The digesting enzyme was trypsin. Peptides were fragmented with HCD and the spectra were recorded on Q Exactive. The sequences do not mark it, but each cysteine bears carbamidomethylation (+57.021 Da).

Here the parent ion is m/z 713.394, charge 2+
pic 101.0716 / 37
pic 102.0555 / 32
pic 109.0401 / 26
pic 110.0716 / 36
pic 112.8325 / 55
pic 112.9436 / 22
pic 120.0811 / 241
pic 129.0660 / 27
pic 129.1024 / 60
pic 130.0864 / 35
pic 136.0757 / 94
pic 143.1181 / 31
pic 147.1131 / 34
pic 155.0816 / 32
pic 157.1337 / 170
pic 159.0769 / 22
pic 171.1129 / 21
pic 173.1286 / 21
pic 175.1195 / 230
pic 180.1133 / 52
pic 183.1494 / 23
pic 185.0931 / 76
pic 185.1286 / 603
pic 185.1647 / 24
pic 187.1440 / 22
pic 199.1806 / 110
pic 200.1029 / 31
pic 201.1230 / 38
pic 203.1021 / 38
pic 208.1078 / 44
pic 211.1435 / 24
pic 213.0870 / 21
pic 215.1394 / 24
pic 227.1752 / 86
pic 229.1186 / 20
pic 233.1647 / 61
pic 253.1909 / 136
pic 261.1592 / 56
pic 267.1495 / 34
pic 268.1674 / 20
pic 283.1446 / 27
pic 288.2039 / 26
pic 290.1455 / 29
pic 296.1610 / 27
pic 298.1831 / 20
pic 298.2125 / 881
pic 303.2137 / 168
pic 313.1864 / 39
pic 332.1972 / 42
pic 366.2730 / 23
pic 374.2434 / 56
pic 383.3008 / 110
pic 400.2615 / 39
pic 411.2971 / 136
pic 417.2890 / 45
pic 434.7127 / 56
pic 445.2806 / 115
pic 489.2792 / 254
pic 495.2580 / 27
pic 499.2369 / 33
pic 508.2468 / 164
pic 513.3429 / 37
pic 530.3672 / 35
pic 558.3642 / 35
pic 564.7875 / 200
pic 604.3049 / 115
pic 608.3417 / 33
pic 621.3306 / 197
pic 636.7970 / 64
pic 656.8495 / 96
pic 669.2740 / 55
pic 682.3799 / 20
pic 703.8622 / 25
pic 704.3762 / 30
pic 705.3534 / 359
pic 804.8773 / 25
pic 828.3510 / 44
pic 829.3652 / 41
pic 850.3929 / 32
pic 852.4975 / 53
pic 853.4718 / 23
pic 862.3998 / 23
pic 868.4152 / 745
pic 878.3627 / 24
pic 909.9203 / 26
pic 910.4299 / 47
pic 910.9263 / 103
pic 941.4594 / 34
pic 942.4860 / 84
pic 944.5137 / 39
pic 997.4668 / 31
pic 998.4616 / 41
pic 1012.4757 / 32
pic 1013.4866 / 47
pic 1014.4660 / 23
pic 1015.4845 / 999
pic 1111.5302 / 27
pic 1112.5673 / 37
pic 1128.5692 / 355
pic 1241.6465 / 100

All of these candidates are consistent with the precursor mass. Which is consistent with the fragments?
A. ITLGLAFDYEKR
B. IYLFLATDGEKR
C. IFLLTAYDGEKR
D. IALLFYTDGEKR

The answer is IALLFYTDGEKR, option D.

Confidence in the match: 99%
Explained peaks: 102.0555 immonium E | 120.0811 immonium F | 136.0757 immonium Y | 157.1337 a2+ | 175.1195 y1+ | 185.1286 b2+ | 199.1806 int LL-CO | 227.1752 int LL | 233.1647 int LF-CO | 261.1592 int LF | 298.2125 b3+ | 303.2137 y2+ | 374.2434 int LLF | 383.3008 a4+ | 411.2971 b4+ | 434.7127 y7++ | 445.2806 int ALLF | 489.2792 y4+ | 499.2369 y8-H2O++ | 508.2468 y8++ | 530.3672 a5+ | 558.3642 b5+ | 564.7875 y9++ | 604.3049 y5+ | 621.3306 y10++ | 656.8495 y11++ | 705.3534 y6+ | 868.4152 y7+ | 997.4668 y8-H2O+ | 998.4616 y8-NH3+ | 1015.4845 y8+ | 1128.5692 y9+ | 1241.6465 y10+